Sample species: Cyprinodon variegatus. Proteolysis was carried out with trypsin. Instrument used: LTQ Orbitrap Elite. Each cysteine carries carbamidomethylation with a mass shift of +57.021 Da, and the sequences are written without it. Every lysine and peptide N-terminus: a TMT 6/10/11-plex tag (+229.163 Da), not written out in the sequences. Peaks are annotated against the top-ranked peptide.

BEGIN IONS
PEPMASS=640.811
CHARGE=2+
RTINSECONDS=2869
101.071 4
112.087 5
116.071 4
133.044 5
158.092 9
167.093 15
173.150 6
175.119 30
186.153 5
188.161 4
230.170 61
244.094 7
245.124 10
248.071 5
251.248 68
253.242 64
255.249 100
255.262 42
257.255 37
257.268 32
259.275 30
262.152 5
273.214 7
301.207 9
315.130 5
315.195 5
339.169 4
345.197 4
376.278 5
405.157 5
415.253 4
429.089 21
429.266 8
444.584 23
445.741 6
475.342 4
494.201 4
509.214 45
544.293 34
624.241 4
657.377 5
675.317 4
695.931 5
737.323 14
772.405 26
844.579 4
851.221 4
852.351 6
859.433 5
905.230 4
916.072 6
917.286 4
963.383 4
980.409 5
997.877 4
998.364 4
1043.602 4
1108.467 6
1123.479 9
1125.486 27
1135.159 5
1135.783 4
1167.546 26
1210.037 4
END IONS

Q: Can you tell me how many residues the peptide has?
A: Its length is 9 residues.

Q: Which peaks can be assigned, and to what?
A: {"175.119": "y1 +R", "262.152": "y2 +S", "509.214": "y4 +SC", "624.241": "y5 +D", "737.323": "y6 +I", "852.351": "y7 +D", "980.409": "y8 +Q", "301.207": "b1 +A", "429.266": "b2 +Q", "544.293": "b3 +D", "657.377": "b4 +I", "772.405": "b5 +D", "859.433": "b6 +S", "158.092": "y1-NH3", "245.124": "y2-NH3", "405.157": "y3-NH3", "963.383": "y8-NH3", "273.214": "a1", "101.071": "Q immonium", "112.087": "R-NH3 immonium", "133.044": "C(cam) immonium", "230.170": "intact tag"}

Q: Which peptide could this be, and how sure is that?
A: AQDIDSCSR
Est. probability: 99%
Other contenders: none

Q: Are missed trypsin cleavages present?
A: No missed cleavages.